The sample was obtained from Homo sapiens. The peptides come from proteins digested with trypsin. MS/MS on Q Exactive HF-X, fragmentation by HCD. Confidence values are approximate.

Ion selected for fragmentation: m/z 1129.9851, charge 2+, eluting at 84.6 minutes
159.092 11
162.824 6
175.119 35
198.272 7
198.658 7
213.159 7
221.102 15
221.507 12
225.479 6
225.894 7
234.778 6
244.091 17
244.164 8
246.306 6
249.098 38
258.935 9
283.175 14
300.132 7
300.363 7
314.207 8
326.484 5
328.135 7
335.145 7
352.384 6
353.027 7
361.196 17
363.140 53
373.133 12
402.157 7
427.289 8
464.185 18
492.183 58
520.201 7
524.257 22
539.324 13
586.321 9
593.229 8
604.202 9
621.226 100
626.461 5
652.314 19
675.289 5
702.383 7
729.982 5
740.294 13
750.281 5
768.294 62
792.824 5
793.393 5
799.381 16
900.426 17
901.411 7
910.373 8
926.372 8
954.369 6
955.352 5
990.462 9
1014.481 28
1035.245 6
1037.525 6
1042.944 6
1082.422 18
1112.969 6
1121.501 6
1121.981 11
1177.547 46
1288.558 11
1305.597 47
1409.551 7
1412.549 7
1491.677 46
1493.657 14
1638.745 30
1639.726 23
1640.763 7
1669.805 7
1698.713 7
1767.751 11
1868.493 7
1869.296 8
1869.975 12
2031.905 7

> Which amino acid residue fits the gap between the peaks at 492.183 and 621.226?
Gap 129.043: glutamate (E), residue mass 129.043.

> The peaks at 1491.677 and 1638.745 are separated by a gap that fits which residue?
The gap amounts to 147.068; the matching residue is phenylalanine (F) at residue mass 147.068.

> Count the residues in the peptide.
The peptide has 16 residues.

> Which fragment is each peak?
y1 +R = 175.119 | y2 +W = 361.196 | y3 +Y = 524.257 | y4 +Q = 652.314 | y5 +F = 799.381 | y6 +T = 900.426 | y7 +N = 1014.481 | y8 +Y = 1177.547 | y9 +Q = 1305.597 | y10 +W = 1491.677 | y11 +F = 1638.745 | b2 +[Gln->pyro-Glu]-QH = 249.098 | b3 +N = 363.140 | b4 +E = 492.183 | b5 +E = 621.226 | b6 +F = 768.294 | b7 +W = 954.369 | b8 +Q = 1082.422 | b15++ = 1042.944 | y9-NH3 = 1288.558 | b5-NH3 = 604.202 | b6-H2O = 750.281 | a2 = 221.102 | a3 = 335.145 | a4 = 464.185 | a5 = 593.229 | a6 = 740.294 | a7 = 926.372 | internal NE = 244.091 | internal NEE = 373.133 | internal NEEF = 520.201 | immonium W = 159.092

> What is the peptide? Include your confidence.
[Gln->pyro-Glu]-QHNEEFWQYNTFQYWR, probability 99%

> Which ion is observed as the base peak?
Assignment for m/z 621.226: b5, i.e. the first 5 residues (QHNEE), charge 1+.

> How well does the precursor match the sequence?
Since the calculated m/z is 1129.9876, the error works out to -2.2 ppm.

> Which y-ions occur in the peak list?
y1, y2, y3, y4, y5, y6, y7, y8, y9, y10 and y11.